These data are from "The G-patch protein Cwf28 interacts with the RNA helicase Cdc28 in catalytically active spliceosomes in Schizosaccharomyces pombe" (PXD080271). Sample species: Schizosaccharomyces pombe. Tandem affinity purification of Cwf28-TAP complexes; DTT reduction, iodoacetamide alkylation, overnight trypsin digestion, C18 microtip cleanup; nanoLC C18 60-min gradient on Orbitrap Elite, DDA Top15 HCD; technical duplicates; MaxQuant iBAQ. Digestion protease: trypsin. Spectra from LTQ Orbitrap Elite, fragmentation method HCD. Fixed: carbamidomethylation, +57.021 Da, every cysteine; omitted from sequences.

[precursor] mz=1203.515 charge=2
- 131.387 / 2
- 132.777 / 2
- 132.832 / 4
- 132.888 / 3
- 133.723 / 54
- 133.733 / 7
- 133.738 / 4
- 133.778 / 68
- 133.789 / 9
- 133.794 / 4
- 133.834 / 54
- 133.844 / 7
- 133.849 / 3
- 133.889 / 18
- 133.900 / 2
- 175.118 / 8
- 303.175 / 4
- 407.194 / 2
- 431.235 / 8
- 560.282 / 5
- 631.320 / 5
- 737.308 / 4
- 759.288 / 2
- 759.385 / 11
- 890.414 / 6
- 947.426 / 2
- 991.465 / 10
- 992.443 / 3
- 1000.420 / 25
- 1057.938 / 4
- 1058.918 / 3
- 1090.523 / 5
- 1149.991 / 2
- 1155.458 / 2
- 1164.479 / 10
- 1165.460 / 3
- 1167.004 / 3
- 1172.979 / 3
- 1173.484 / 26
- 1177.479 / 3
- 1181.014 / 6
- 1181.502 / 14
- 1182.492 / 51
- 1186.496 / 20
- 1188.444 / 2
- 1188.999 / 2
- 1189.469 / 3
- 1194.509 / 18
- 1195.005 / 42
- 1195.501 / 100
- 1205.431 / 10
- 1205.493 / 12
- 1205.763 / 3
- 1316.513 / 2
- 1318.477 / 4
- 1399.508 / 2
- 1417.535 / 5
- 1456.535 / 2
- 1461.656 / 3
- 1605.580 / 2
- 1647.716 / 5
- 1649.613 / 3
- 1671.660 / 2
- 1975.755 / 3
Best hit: YKDSNEGEQNEVTMGAAEQQR with a sodium ion in place of a proton (+21.982 Da) (unlocalised) (high)
Measured neutral mass: 2405.015 Da
Explained peaks:
ion	m/z
y1	175.12
y2	303.18
b3	407.19
y3	431.24
y4	560.28
y5	631.32
b6	759.29
y7	759.39
y8	890.41
y9	991.47
y18++	1000.42
y19++	1057.94
y10	1090.52
p-H2O++	1194.51
p-NH3++	1195.01
p-NH3++ 13C	1195.50
b11	1316.51
y13	1461.66
y15	1647.72